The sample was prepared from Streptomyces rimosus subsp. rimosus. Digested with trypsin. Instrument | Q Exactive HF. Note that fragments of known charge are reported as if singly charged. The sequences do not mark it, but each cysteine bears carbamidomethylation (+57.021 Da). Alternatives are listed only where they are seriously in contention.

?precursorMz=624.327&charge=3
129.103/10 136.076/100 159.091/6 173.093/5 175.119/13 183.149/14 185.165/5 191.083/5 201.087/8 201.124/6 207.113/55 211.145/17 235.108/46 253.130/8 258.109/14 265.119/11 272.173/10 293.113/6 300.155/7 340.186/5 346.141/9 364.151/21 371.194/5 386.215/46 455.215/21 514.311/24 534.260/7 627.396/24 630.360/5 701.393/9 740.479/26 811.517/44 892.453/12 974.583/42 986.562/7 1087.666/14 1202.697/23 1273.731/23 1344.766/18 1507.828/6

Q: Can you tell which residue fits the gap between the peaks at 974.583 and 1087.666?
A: The gap equals 113.083 and corresponds to leucine or isoleucine (L/I), which has a residue mass of 113.084.

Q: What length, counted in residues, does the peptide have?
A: The peptide is 17 residues long.

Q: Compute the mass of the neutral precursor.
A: 1869.959 Da, the result of (m/z minus 1.00728) times 3.

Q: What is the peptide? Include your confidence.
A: YAEYAADLYALLKPGGR (99%)

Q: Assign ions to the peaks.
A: immonium Y = 136.076; AE-CO internal = 173.093; y_1 = 175.119; AE internal = 201.087; a_2 = 207.113; b_2 = 235.108; AAD internal = 258.109; EY-CO internal = 265.119; EY internal = 293.113; ADL internal = 300.155; b_3-H2O = 346.141; b_3 = 364.151; AADL internal = 371.194; y_4 = 386.215; y_5 = 514.311; y_6 = 627.396; y_7 = 740.479; y_8 = 811.517; y_9 = 974.583; y_10 = 1087.666; y_11 = 1202.697; y_12 = 1273.731; y_13 = 1344.766; y_14 = 1507.828

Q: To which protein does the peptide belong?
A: Cyclopropane-fatty-acyl-phospholipid synthase (cfa1, A0ABY3Z6H0), residues 287 to 303.

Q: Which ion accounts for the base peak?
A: The peak at m/z 136.076 is assigned to immonium Y, which represents the immonium ion of tyrosine.

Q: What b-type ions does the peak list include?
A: b2 and b3.